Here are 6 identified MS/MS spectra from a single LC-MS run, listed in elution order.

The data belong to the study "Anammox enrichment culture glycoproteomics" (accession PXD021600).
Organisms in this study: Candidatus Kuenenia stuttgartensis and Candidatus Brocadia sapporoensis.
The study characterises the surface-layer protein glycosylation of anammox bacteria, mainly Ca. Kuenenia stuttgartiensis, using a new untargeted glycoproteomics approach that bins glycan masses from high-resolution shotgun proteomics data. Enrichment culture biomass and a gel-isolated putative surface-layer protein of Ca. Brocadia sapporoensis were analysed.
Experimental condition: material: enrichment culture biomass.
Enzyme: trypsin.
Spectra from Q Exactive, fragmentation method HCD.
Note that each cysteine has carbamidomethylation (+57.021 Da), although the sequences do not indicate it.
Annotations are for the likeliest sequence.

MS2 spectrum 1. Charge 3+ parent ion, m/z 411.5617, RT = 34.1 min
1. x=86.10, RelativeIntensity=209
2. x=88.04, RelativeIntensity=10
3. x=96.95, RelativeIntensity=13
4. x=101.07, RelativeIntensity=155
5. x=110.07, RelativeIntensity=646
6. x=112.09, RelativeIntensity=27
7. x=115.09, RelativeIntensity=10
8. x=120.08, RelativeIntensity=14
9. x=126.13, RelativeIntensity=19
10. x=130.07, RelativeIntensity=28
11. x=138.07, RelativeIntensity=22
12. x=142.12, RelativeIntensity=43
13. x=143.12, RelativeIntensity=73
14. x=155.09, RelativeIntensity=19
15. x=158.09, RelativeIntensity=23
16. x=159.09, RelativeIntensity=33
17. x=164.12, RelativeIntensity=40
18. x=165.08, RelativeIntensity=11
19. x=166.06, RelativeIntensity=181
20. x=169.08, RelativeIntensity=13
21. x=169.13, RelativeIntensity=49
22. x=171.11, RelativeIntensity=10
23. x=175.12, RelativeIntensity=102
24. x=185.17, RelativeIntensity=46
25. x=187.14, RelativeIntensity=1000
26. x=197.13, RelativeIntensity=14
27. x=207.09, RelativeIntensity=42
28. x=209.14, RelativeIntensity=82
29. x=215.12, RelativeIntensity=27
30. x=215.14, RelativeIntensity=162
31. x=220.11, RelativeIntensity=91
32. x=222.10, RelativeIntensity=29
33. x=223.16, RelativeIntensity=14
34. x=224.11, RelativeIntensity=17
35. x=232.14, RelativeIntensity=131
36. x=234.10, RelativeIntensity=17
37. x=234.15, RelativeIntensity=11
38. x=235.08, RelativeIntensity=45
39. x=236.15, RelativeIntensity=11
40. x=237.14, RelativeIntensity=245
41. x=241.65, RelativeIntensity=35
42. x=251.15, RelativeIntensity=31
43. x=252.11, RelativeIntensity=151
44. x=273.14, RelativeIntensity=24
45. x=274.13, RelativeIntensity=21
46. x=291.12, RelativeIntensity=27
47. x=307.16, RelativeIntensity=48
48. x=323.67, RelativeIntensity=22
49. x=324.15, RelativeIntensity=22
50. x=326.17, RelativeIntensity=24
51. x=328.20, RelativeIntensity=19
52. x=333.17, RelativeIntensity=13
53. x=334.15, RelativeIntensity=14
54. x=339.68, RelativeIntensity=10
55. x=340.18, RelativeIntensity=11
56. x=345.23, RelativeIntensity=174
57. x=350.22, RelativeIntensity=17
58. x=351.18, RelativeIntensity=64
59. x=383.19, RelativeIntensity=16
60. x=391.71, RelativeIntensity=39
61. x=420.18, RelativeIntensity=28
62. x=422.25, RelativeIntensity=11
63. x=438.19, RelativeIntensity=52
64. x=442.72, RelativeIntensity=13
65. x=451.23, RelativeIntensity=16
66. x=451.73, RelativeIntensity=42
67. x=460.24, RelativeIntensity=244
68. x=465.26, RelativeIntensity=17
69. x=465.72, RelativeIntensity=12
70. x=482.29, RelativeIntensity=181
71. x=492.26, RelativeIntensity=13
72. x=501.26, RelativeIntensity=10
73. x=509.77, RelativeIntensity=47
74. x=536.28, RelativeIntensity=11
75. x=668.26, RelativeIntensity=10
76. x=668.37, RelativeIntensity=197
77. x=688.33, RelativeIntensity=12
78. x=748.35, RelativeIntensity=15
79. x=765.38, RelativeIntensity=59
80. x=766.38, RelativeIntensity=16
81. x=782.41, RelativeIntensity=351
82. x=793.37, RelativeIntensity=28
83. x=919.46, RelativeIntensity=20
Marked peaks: 175.12 is y1 +R; 232.14 is y2 +G; 345.23 is y3 +L; 482.29 is y4 +H; 241.65 is y4++; 668.37 is y5 +W; 782.41 is y6 +N; 391.71 is y6++; 460.24 is y7++ +H; 307.16 is y7+++; 509.77 is y8++ +V; 215.14 is b2 +TL; 158.09 is y1-NH3; 215.12 is y2-NH3; 328.20 is y3-NH3; 465.26 is y4-NH3; 326.17 is y5-NH3++; 765.38 is y6-NH3; 383.19 is y6-NH3++; 451.73 is y7-NH3++; 501.26 is y8-NH3++; 197.13 is b2-H2O; 187.14 is a2; 143.12 is int LG-CO; 171.11 is int LG; 209.14 is int VH-CO; 223.16 is int HL-CO; 224.11 is int HN-CO; 237.14 is int VH; 251.15 is int HL; 252.11 is int HN; 324.15 is int WH; 350.22 is int LVH; 351.18 is int VHN; 438.19 is int HNW; 86.10 is L/I immonium; 110.07 is H immonium; 112.09 is R-NH3 immonium; 159.09 is W immonium
Rank 1: TLVHNWHLGR, 99%
Bond coverage: 8 of 9
Organism: Kuenenia stuttgartiensis

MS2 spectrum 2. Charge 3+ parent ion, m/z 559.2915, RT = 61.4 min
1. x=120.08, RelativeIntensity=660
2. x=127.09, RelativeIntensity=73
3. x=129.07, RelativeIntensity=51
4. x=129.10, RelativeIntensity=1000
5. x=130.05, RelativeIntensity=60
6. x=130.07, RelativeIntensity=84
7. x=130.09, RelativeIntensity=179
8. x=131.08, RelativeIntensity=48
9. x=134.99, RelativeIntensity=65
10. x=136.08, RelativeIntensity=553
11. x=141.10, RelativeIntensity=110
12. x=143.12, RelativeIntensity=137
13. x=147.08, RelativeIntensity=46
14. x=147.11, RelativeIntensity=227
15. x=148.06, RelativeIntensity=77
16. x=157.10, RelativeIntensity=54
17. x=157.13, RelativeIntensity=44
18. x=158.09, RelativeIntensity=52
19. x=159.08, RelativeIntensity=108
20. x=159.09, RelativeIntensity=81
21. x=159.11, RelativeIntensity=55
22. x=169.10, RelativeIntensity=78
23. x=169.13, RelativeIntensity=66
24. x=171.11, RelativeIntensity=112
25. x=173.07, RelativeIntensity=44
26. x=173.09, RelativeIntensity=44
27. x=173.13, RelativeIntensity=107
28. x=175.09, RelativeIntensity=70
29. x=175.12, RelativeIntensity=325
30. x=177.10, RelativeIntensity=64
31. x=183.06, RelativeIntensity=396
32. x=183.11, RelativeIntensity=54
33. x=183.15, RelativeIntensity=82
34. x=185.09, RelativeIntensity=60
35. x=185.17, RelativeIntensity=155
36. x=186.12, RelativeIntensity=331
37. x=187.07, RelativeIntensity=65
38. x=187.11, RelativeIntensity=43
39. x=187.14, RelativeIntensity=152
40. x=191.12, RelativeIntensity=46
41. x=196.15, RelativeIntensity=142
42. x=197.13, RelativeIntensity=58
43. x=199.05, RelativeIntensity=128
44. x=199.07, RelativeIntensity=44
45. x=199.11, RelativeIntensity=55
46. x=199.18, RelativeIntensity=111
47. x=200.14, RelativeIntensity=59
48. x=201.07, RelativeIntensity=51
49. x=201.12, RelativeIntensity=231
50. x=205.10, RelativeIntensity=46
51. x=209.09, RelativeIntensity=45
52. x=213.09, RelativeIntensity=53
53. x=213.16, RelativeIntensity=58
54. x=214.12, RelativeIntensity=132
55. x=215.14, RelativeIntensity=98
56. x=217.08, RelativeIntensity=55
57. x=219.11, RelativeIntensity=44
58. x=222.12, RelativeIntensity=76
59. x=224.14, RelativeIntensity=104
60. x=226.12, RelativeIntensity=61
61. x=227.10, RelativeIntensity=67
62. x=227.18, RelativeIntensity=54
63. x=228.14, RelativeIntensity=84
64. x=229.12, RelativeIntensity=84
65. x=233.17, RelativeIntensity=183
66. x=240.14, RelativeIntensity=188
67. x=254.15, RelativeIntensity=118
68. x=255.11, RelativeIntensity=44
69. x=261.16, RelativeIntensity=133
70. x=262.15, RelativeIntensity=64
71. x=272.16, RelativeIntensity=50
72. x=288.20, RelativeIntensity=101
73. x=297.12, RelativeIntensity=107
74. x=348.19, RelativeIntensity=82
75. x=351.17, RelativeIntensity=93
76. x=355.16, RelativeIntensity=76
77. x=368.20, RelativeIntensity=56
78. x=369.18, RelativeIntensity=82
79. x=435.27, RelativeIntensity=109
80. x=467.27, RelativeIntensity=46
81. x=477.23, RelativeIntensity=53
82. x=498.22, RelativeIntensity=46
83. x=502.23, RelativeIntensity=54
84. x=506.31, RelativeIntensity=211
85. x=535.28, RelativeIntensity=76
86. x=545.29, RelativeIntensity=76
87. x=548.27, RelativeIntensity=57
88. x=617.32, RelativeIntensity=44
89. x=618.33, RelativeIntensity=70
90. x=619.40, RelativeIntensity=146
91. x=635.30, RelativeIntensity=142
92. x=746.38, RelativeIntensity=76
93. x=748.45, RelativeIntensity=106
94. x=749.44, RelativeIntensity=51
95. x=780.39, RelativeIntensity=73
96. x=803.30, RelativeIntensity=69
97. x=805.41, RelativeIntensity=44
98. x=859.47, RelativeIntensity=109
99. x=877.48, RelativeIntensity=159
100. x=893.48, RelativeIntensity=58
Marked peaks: 147.11 is y1 +K; 261.16 is y2 +N; 131.08 is y2++; 348.19 is y3 +S; 477.23 is y4 +E; 548.27 is y5 +A; 635.30 is y6 +S; 805.41 is y8 +GL; 214.12 is b2 +NV; 129.10 is y1-H2O; 130.09 is y1-NH3; 502.23 is y10-H2O++; 368.20 is b4-H2O; 369.18 is b4-NH3; 467.27 is b5-H2O; 186.12 is a2
Rank 1: NVATVVADTGLSAESNK, 90%
Bond coverage: 8 of 16

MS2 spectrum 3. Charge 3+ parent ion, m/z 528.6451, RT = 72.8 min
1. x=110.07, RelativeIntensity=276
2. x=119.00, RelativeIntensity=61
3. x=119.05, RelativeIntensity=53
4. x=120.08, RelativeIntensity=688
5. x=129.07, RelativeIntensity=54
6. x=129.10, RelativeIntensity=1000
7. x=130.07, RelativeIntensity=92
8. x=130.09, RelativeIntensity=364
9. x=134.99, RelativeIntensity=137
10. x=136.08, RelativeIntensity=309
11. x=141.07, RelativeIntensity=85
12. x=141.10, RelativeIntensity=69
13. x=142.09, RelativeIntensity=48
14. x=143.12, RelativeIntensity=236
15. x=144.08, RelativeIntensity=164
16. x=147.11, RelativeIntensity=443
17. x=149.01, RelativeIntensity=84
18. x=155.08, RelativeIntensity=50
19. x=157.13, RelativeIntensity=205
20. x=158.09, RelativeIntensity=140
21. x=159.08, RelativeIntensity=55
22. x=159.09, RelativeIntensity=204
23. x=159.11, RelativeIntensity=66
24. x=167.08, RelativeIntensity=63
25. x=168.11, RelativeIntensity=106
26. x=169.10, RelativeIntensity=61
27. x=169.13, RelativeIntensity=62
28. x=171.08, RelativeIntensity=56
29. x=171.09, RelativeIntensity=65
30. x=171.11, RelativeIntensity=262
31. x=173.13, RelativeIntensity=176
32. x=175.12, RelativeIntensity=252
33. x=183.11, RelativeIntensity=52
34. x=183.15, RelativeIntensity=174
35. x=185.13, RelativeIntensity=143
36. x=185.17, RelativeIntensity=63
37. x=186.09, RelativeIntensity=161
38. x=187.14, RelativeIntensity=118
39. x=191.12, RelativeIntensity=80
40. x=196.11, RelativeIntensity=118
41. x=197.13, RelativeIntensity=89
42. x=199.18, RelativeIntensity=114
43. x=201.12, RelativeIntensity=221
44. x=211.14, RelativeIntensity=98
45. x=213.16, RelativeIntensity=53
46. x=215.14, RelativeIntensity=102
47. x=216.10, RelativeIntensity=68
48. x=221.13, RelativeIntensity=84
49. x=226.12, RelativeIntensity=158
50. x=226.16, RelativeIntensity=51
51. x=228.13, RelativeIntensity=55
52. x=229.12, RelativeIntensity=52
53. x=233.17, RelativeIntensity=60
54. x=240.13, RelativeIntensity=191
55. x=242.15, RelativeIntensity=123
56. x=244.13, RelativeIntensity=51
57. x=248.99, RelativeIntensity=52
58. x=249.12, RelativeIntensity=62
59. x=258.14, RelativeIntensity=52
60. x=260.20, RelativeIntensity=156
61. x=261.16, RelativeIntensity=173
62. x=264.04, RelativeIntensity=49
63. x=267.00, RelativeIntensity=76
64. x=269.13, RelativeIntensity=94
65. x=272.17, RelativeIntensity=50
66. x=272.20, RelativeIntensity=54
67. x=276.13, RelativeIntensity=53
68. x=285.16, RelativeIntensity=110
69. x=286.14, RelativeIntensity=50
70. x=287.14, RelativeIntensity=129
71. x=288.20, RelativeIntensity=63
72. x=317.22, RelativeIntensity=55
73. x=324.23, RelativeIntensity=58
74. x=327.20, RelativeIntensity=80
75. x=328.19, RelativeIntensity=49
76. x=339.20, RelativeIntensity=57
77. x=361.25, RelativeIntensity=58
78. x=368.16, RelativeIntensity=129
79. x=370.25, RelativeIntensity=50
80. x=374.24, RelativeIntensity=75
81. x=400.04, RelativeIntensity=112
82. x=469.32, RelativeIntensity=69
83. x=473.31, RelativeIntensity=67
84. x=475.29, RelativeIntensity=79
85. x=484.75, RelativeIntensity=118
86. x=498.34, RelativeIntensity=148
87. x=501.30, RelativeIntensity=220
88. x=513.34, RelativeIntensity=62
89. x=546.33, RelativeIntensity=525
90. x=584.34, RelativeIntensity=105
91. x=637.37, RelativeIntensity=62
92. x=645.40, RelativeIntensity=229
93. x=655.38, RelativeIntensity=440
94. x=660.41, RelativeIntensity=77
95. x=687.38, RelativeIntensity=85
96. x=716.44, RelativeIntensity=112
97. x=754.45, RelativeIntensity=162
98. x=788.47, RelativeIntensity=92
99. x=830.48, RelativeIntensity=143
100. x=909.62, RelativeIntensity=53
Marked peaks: 147.11 is y1 +K; 260.20 is y2 +L; 361.25 is y3 +T; 475.29 is y4 +N; 546.33 is y5 +A; 645.40 is y6 +V; 716.44 is y7 +A; 830.48 is y8 +N; 370.25 is b3 +KQL; 469.32 is b4 +V; 584.34 is b5 +D; 655.38 is b6 +A; 328.19 is b6++; 754.45 is b7 +V; 129.10 is y1-H2O; 130.09 is y1-NH3; 240.13 is b2-NH3; 120.08 is b2-H2O++; 226.16 is b4-H2O++; 637.37 is b6-H2O; 242.15 is int AVA; 269.13 is int ANT-H2O; 285.16 is int AVN; 286.14 is int VDA; 287.14 is int ANT
Rank 1: KQLVDAVNAVANTLK, 99%
Bond coverage: 12 of 14
Organism: Kuenenia stuttgartiensis

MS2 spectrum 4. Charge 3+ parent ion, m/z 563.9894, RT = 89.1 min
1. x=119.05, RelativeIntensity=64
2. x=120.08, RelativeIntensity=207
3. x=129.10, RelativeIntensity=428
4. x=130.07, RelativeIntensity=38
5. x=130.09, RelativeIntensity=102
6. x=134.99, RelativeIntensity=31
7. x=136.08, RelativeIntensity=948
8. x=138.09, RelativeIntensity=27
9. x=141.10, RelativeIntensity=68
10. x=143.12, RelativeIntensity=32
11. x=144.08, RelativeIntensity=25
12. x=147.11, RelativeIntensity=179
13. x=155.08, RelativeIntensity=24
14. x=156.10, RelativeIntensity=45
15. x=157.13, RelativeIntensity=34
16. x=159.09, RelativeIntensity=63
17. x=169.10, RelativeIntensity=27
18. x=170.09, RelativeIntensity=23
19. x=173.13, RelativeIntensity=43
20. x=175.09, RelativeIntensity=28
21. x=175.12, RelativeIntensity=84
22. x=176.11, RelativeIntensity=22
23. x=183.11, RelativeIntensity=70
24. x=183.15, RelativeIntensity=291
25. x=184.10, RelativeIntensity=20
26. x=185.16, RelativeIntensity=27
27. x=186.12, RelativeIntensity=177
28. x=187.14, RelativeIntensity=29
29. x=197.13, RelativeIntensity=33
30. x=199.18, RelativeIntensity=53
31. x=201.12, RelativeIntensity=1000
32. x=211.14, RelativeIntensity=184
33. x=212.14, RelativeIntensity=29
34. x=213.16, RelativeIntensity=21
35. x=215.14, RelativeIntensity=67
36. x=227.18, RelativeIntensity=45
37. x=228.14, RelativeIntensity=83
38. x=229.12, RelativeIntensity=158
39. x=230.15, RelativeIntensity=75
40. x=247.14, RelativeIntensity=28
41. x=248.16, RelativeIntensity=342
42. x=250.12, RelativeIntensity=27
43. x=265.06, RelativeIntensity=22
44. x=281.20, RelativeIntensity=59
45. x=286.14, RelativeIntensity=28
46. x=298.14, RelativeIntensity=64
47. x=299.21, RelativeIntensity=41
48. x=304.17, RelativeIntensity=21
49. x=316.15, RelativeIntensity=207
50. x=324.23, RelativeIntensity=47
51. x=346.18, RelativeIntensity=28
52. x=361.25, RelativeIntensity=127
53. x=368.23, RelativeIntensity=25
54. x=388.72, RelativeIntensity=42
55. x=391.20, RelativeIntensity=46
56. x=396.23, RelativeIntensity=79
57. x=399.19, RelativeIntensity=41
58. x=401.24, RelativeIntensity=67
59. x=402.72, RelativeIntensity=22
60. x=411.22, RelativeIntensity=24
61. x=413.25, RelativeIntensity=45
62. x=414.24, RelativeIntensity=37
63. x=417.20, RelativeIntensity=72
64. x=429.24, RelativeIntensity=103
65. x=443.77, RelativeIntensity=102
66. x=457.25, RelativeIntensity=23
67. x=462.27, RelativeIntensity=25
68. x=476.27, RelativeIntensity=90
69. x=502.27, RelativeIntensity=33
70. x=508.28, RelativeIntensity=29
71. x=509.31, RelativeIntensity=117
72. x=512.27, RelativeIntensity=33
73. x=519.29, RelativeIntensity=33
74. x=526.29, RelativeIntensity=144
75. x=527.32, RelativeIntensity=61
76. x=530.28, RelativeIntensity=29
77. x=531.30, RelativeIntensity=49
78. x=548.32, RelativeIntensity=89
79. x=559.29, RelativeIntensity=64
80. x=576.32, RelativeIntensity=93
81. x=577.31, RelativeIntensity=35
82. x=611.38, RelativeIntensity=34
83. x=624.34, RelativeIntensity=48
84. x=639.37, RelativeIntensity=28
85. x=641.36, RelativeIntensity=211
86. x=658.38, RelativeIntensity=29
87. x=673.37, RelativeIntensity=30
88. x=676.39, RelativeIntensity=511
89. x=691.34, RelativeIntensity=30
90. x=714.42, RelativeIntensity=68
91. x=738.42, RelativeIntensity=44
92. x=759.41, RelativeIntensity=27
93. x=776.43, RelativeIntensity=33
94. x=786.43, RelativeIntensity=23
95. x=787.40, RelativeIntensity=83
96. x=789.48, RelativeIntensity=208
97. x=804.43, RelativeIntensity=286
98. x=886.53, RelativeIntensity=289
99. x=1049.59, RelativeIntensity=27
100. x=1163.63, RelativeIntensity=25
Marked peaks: 147.11 is y1 +K; 248.16 is y2 +T; 361.25 is y3 +I; 476.27 is y4 +D; 676.39 is y6 +LS; 789.48 is y7 +L; 886.53 is y8 +P; 443.77 is y8++; 1049.59 is y9 +Y; 1163.63 is y10 +N; 229.12 is b2 +DL; 286.14 is b3 +G; 414.24 is b4 +K; 527.32 is b5 +L; 641.36 is b6 +N; 804.43 is b7 +Y; 402.72 is b7++; 129.10 is y1-H2O; 130.09 is y1-NH3; 230.15 is y2-H2O; 658.38 is y6-H2O; 396.23 is b4-H2O; 509.31 is b5-H2O; 624.34 is b6-NH3; 787.40 is b7-NH3; 201.12 is a2; 776.43 is a7; 183.15 is int PL-CO; 186.12 is int GK; 187.14 is int IT-CO; 197.13 is int IT-H2O; 199.18 is int LL-CO; 211.14 is int PL; 215.14 is int IT; 227.18 is int LL; 228.14 is int LN; 298.14 is int LSD-H2O; 299.21 is int LGK; 316.15 is int LSD; 324.23 is int PLL; 391.20 is int LNY; 413.25 is int GKLN; 417.20 is int SDIT; 429.24 is int LLSD; 519.29 is int KLNY; 526.29 is int PLLSD; 639.37 is int PLLSDI; 136.08 is Y immonium
Rank 1: DLGKLNYPLLSDITK, 99%
Bond coverage: 12 of 14

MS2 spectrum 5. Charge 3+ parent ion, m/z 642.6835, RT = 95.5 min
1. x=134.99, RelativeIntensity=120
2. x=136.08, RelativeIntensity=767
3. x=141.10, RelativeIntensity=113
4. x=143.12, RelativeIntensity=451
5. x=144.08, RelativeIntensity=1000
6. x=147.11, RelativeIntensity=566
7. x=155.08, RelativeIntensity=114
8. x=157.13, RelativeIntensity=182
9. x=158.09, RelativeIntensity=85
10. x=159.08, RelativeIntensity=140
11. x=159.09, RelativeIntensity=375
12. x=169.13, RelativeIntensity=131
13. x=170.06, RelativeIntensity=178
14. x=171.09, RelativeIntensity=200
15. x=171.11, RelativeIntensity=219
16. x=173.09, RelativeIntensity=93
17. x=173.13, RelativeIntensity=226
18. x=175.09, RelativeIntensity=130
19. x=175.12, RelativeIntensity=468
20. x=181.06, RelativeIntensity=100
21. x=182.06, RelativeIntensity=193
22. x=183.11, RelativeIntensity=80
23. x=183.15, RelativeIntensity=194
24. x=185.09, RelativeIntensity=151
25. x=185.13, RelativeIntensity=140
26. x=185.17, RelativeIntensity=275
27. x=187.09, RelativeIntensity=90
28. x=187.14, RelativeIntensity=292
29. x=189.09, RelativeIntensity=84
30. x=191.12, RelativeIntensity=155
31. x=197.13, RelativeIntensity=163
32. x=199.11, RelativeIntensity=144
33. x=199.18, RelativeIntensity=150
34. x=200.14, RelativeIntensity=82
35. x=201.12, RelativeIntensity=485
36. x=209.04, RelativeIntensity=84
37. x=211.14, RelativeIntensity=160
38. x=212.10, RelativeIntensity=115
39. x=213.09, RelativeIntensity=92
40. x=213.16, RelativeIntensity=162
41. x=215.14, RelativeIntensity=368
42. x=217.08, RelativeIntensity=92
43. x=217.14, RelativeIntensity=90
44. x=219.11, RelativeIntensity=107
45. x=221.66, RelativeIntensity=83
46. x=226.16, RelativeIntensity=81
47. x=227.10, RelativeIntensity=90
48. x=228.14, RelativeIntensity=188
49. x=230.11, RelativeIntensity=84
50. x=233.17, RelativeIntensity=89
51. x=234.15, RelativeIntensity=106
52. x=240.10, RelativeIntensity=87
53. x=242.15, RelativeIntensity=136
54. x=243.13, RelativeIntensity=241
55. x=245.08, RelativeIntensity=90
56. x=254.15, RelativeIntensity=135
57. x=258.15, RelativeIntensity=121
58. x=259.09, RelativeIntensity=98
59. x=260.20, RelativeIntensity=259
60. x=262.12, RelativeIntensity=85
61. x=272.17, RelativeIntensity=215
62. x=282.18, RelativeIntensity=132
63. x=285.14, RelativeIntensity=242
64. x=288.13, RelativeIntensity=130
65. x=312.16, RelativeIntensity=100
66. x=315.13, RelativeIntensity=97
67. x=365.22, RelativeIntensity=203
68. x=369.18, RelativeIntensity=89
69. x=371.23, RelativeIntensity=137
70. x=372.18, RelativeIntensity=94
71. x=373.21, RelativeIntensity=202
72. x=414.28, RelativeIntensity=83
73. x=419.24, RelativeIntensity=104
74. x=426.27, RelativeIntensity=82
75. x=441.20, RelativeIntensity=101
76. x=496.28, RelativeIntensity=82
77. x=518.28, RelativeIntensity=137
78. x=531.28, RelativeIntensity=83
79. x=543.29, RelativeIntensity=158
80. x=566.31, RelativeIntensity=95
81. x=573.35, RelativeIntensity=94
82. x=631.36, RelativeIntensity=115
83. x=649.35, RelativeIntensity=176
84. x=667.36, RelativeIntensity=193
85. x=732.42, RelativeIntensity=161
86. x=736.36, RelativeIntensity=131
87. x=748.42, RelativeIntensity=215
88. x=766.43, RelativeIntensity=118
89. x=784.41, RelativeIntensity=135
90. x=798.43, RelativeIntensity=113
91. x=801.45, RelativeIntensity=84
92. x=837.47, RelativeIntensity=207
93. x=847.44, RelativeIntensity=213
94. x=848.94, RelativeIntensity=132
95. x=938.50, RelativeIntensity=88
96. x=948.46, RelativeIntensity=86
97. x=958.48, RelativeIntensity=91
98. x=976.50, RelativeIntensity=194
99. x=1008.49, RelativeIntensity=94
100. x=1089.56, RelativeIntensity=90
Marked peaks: 147.11 is y1 +K; 260.20 is y2 +I; 518.28 is y4 +EE; 631.36 is y5 +L; 732.42 is y6 +T; 847.44 is y7 +D; 976.50 is y8 +E; 1089.56 is y9 +L; 285.14 is b2 +FH; 566.31 is b5 +PLA; 667.36 is b6 +T; 766.43 is b7 +V; 837.47 is b8 +A; 419.24 is b8++; 371.23 is y3-H2O; 958.48 is y8-H2O; 649.35 is b6-H2O; 748.42 is b7-H2O
Rank 1: FHPLATVALEDTLEEIK, 99%
Bond coverage: 12 of 16

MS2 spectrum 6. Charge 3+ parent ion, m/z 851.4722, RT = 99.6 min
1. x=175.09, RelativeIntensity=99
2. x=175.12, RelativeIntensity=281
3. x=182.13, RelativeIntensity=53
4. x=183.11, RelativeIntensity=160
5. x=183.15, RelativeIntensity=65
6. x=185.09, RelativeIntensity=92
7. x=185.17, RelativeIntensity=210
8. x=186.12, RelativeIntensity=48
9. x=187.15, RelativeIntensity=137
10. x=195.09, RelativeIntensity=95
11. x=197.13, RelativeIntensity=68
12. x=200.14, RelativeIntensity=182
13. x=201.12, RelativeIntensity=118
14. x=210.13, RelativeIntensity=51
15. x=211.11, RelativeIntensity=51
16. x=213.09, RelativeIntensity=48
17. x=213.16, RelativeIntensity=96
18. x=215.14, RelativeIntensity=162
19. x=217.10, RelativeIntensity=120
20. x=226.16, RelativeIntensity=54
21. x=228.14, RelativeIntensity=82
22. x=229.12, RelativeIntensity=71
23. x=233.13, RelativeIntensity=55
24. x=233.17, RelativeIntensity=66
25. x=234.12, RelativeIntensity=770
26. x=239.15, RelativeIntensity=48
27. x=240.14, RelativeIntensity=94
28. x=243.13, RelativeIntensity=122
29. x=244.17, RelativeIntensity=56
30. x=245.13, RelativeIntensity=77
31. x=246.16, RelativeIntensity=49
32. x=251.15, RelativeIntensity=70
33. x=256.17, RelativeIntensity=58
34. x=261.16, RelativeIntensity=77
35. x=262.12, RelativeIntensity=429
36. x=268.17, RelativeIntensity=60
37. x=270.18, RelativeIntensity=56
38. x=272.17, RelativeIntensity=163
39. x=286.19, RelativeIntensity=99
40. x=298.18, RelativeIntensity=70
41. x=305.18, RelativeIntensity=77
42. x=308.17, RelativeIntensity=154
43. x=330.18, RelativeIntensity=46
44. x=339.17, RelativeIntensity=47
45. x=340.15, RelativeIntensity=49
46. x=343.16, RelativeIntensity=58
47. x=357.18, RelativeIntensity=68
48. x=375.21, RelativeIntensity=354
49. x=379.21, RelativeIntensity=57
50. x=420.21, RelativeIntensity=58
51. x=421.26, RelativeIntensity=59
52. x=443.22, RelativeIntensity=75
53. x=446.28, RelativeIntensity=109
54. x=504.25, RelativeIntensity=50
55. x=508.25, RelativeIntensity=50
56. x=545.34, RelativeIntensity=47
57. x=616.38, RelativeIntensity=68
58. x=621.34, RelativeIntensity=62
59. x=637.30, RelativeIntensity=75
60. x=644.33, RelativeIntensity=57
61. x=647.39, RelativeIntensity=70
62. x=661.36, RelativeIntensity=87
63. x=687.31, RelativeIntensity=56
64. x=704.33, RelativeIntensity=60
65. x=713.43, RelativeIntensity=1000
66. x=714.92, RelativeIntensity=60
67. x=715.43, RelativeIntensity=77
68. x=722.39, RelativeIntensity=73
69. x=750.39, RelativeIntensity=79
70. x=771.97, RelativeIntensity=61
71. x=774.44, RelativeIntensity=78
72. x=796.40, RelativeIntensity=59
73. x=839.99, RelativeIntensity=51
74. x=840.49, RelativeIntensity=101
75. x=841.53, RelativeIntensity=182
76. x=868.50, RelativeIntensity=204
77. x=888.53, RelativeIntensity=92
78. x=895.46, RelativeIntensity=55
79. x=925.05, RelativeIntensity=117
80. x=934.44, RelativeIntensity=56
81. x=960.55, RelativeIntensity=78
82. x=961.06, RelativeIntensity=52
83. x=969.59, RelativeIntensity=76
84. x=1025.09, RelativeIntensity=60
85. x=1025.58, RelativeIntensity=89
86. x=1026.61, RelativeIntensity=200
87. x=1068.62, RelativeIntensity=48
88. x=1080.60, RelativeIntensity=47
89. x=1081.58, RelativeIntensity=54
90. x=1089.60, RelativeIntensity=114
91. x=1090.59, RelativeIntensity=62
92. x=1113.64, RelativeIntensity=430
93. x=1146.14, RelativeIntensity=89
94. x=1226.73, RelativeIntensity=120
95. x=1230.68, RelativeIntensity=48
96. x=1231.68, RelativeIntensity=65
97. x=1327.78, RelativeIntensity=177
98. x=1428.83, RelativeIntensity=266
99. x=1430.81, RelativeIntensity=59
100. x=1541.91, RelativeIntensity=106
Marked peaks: 175.12 is y1 +R; 246.16 is y2 +A; 446.28 is y4 +TV; 545.34 is y5 +V; 616.38 is y6 +A; 713.43 is y7 +P; 841.53 is y8 +K; 421.26 is y8++; 969.59 is y9 +Q; 1026.61 is y10 +G; 1113.64 is y11 +S; 1226.73 is y12 +I; 1327.78 is y13 +T; 1428.83 is y14 +T; 714.92 is y14++; 1541.91 is y15 +L; 839.99 is y16++ +H; 868.50 is y17++ +G; 925.05 is y18++ +I; 1025.09 is y20++ +EA; 1089.60 is y21++ +E; 1146.14 is y22++ +L; 262.12 is b2 +NF; 375.21 is b3 +L; 504.25 is b4 +E; 704.33 is b6 +EA; 1080.60 is y21-H2O++; 687.31 is b6-NH3; 234.12 is a2; 183.11 is int IS-H2O; 187.15 is int LT-CO; 195.09 is int GH; 197.13 is int LT-H2O; 201.12 is int IS; 215.14 is int LT; 226.16 is int KP; 233.17 is int FL-CO; 243.13 is int LE; 251.15 is int HL; 261.16 is int FL; 268.17 is int PAV; 308.17 is int IGH; 379.21 is int AIGH; 443.22 is int LEEA; 840.49 is y16++ M+1; 1025.58 is y20++ M+1
Rank 1: NFLEEAIGHLTTISGQKPAVTVAR, 99%
Bond coverage: 20 of 23
Organism: Kuenenia stuttgartiensis
Probably mixed in: QVEIDNLLIQLDGTK, 2+, precursor 849.97. Ions: 228.14 is b2; 305.18 is y3; 420.21 is y4; 661.36 is y6; 774.44 is y7